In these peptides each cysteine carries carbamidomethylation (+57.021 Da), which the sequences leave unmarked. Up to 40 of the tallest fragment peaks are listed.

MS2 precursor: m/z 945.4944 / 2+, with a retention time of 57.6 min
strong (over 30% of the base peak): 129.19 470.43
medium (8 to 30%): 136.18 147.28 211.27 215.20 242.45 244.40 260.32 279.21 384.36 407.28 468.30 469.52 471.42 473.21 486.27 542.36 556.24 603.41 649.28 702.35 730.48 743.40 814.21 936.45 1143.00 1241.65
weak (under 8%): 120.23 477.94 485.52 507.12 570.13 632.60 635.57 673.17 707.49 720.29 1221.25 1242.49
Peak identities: {"470.43": "y4", "129.19": "y1-H2O", "260.32": "y2", "468.30": "b4-H2O", "743.40": "y7", "471.42": "y4 isotope", "486.27": "b4", "649.28": "b5", "147.28": "y1", "136.18": "imm Y", "730.48": "b6-H2O", "215.20": "a2", "936.45": "parent-H2O++", "1241.65": "y12", "720.29": "a6", "507.12": "y10++", "1242.49": "y12 isotope"}
Interpretation: EIKDYVEAQAGTDPLLK
Probability correct: 99%
Other contenders: none found
Mods: none
Molecular formula: C84H136N20O29
Explained intensity: 63%
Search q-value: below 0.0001
Source protein: Guanine nucleotide-binding protein G(I)/G(S)/G(O) subunit gamma-T2 (Gngt2, Q61017)
Position in protein: 35-51
Taxon: Mus musculus
Measured neutral mass: 1888.974 Da
Order taken from the database: E1-D4, V6-E7, A8-A10, G11-D13, P14-L15

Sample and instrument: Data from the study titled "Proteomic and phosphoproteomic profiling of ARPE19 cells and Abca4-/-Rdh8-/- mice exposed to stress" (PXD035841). Species in the dataset: Homo sapiens and Mus musculus. The study examines proteomic and phosphoproteomic changes caused by stress and modulated by phosphodiesterase inhibitors, using SILAC-labelled ARPE19 cells and retinas of light-sensitive Abca4/Rdh8 double-knockout mice. Mouse retinas were compared after bright-light stress versus unstressed controls, and after inhibitor versus vehicle treatment. The runs here are label-free retina proteome runs from one apparent group. Sample conditions: genotype: Abca4-/-Rdh8-/- double knockout; material: retina. The digestion used trypsin. Spectra were acquired by HCD fragmentation; the instrument was Orbitrap Fusion Lumos. Fragments were measured at unit resolution, so match them within 0.5 m/z.